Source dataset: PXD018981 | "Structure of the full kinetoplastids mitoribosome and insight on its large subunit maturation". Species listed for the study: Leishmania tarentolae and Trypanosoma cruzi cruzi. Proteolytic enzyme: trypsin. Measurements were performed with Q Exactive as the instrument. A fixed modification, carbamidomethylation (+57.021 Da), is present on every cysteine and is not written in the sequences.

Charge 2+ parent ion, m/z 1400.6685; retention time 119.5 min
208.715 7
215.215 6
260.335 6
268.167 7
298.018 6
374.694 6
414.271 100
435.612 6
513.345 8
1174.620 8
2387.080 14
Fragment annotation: 414.271 is y4 | 2387.080 is b24 | 1174.620 is y11 | 513.345 is y5 | 268.167 is int(PGL)
Potential peptides:
#1 GPNGASAGVGAQHSQCFGPWYASVPGLK [0.60]
Precursor neutral mass: 2799.322 Da